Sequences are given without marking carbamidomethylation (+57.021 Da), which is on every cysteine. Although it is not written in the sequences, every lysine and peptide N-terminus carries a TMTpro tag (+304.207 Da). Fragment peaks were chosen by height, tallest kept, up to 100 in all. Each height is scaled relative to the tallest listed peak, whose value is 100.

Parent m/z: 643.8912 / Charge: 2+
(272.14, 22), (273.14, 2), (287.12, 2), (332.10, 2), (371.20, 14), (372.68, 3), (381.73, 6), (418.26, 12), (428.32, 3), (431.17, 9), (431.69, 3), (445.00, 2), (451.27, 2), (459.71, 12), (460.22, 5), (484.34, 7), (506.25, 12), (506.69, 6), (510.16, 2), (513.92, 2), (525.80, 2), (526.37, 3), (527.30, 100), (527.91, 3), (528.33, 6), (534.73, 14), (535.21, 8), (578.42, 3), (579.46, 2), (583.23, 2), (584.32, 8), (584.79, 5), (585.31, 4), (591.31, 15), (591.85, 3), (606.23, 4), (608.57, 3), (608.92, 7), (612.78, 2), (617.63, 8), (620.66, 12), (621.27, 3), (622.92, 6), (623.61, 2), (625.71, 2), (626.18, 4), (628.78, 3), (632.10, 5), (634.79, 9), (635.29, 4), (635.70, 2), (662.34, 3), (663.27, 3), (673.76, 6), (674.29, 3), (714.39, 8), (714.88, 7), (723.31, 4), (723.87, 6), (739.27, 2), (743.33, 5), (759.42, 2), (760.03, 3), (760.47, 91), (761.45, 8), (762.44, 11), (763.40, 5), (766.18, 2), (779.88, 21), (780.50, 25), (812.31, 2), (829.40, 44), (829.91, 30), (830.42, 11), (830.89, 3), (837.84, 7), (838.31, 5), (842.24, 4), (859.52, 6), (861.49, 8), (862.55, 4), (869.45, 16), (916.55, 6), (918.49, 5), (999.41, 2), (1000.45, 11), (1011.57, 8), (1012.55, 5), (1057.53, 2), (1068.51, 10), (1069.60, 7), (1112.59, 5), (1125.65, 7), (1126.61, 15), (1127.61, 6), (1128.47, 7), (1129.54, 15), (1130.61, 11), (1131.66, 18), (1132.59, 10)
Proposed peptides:
* LGGLDVGPVR: 99%
Modifications: only the fixed ones; Chemical formula: C51[13C]7H100N14[15N]2O16; Monoisotopic mass: 1285.7679 Da; Protein's organism: Streptomyces formicae
Assignments:
mz,ion
527.30,y5
760.47,b5
869.45,y9
371.20,y3
418.26,b1
634.79,parent-H2O++
761.45,b5 M+1
859.52,b6
916.55,b7
1112.59,b9
428.32,y4

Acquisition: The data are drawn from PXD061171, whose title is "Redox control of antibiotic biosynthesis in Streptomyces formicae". This sample is of Streptomyces formicae origin. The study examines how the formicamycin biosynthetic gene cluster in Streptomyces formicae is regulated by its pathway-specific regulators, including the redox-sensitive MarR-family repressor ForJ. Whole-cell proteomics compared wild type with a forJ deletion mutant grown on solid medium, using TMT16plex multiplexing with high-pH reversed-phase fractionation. Conditions of this sample: material: whole-cell biomass; medium: SFM agar; time: 5 days growth. Proteolysis: trypsin. Fragmentation: CID; instrument: Orbitrap Eclipse. Fragment masses are of low resolution, good to about 0.5 m/z.